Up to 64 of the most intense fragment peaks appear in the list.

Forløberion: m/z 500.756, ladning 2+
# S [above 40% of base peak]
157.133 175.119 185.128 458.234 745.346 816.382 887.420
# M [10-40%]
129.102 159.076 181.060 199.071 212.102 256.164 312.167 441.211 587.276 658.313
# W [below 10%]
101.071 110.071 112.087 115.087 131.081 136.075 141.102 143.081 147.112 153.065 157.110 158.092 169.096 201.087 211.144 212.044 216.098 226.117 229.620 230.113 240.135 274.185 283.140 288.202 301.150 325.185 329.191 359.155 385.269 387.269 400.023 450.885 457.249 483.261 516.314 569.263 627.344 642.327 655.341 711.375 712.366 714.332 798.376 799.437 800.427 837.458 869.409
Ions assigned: 175.119 is y1 +R, 458.234 is y4 +PAD, 587.276 is y5 +E, 658.313 is y6 +A, 745.346 is y7 +S, 816.382 is y8 +A, 887.420 is y9 +A, 185.128 is b2 +IA, 256.164 is b3 +A, 157.110 is y1-H2O, 158.092 is y1-NH3, 441.211 is y4-NH3, 569.263 is y5-H2O, 798.376 is y8-H2O, 869.409 is y9-H2O, 325.185 is b4-H2O, 157.133 is a2, 115.087 is int. AA-CO, 131.081 is int. AS-CO, 141.102 is int. PA-CO, 143.081 is int. AA, 159.076 is int. AS, 169.096 is int. PA, 201.087 is int. AE, 212.102 is int. AAS-H2O, 230.113 is int. AAS, 301.150 is int. AASA, 359.155 is int. ASAE, 112.087 is imm R-NH3
Ranked matches:
1) IAASAEPADR (prob. 0.99)
Theoretical neutral mass: 999.4985 Da | Bonds covered: 7 of 9 | Residues the ladder does not order: P7-D9

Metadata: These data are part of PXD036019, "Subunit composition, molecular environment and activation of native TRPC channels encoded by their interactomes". Organisms in this study: Mus musculus and Rattus norvegicus. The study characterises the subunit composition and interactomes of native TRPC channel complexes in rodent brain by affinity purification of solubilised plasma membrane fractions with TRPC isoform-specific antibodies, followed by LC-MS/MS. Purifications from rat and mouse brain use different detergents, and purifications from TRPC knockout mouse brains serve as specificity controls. Experimental condition: material: brain plasma membrane-enriched fraction; genotype: TRPC1 knockout; treatment: affinity purification with anti-TRPC1 antibodies (1A+1B); extract: solubilised in ComplexioLyte CL-91. Proteolytic enzyme: trypsin.